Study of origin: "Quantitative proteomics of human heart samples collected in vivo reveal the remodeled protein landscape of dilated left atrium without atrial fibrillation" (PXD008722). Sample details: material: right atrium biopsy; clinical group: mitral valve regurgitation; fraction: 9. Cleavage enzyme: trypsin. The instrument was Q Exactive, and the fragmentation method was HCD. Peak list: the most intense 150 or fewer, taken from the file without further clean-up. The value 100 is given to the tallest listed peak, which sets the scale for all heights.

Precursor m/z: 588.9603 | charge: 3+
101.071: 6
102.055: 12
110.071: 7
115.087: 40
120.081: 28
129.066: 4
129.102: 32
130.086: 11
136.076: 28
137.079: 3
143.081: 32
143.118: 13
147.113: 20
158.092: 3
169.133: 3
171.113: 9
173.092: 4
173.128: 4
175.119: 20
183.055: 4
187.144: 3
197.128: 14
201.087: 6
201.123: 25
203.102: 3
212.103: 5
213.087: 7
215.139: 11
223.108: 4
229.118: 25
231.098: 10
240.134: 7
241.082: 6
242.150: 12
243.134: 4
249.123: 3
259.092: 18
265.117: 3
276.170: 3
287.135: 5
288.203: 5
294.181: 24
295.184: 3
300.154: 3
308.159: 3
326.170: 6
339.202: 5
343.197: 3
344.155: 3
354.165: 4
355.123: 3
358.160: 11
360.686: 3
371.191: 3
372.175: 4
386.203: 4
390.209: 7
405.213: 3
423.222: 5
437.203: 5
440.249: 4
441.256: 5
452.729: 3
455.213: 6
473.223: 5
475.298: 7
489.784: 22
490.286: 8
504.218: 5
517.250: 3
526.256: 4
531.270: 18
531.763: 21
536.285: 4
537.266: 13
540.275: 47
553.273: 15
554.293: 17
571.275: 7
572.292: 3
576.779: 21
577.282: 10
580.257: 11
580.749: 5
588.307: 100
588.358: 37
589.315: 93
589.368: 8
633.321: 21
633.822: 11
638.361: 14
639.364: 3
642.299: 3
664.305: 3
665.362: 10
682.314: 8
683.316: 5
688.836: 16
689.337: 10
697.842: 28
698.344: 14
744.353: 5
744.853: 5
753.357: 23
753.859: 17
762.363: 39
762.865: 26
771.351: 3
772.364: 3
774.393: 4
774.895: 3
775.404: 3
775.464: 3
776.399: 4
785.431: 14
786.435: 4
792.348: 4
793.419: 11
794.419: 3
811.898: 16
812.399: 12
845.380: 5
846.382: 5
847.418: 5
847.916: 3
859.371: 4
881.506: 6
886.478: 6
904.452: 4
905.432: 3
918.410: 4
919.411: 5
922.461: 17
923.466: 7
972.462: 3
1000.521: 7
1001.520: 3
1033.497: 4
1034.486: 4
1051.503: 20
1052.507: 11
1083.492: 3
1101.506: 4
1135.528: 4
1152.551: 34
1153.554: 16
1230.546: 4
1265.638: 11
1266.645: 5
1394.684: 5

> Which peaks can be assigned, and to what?
115.087 = a2+, 762.363 = y12++, 1152.551 = y9+, 129.102 = y1-H2O+, 143.081 = b2+, 120.081 = immonium F, 697.842 = y11++, 762.865 = y12++ isotope, 201.123 = internal VE-CO, 229.118 = internal VE, 294.181 = y2+, 753.357 = y12-H2O++, 633.321 = y10++, 576.779 = y9++, 1051.503 = y8+, 147.113 = y1+, 259.092 = internal EQ(deam), 922.461 = y7+, 753.859 = y12-H2O++ isotope, 1153.554 = y9+ isotope, 811.898 = y13++, 688.836 = y11-H2O++, 698.344 = y11++ isotope, 197.128 = internal LT-H2O, 537.266 = y4+, 143.118 = internal AV-CO, 812.399 = y13++ isotope, 102.055 = immonium E, 242.150 = b3+, 793.419 = y6+, 358.160 = internal VEQ(deam), 215.139 = internal LT, 633.822 = y10++ isotope, 1265.638 = y10+, 130.086 = y1-NH3+, 1052.507 = y8+ isotope, 231.098 = internal TE, 577.282 = y9++ isotope, 665.362 = y5+, 689.337 = y11-H2O++ isotope, 171.113 = internal AV, 923.466 = y7+ isotope, 213.087 = internal TE-H2O, 101.071 = immonium Q, 241.082 = internal EQ(deam)-H2O, 847.418 = y14++, 473.223 = internal EQ(deam)LT, 1266.645 = y10+ isotope, 423.222 = y3+, 1394.684 = y11+, 1033.497 = y8-H2O+, 904.452 = y7-H2O+, 1034.486 = y8-NH3+, 372.175 = internal EQ(deam)L, 526.256 = y8++, 354.165 = internal EQ(deam)L-H2O, 386.203 = internal EQK, 776.399 = y6-NH3+, 1135.528 = y9-NH3+, 243.134 = internal Q(deam)L, 1083.492 = b10-NH3+, 517.250 = y8-H2O++, 847.916 = y14++ isotope, 276.170 = y2-H2O+, 371.191 = b4+, 405.213 = y3-H2O+, 343.197 = a4+, 905.432 = y7-NH3+, 203.102 = internal TE-CO, 187.144 = internal LT-CO, 794.419 = y6+ isotope, 295.184 = y2+ isotope, 452.729 = y7-H2O++, 300.154 = internal AVE

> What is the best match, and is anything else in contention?
AAVEQ(deam)LTEEQKNEFK
Posterior probability: 98%
Competing matches: none

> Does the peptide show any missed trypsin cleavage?
No cut occurred after K11, so the count is 1.

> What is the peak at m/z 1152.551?
The signal at m/z 1152.551 corresponds to y9+, namely the last 9 residues (TEEQKNEFK), charge 1+.

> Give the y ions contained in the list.
y1, y2, y3, y4, y5, y6, y7, y8, y9, y10, y11, y12, y13 and y14.

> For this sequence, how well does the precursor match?
The m/z should be 588.9599 in theory, so the error is +0.7 ppm.